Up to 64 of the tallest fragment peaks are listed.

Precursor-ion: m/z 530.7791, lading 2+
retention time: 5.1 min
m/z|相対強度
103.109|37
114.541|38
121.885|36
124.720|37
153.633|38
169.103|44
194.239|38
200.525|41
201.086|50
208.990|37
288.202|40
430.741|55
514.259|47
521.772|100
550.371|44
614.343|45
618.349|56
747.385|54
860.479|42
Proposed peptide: EAIEKKVED [very likely]
Chemical formula: C45H77N11O18
Theoretical neutral mass: 1059.5448 Da
Mass error: -1.1 ppm
Matched intensity: 41%
Bond coverage: 3 of 8
Protein: UDP-N-acetylglucosamine 1-carboxyvinyltransferase (murA, A0A4P9CA44)
Residues: 417-425
Precursor neutral mass: 1059.544 Da
Identified fragments: 201.086 b2+; 430.741 y7++; 521.772 p-H2O++; 618.349 y5+; 747.385 y6+; 860.479 y7+

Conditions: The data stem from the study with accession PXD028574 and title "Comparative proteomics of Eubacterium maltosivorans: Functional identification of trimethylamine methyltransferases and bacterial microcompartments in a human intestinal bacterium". Species: Eubacterium maltosivorans. For digestion, trypsin was used. The instrument in this experiment was Orbitrap Exploris 480; ions were fragmented by HCD.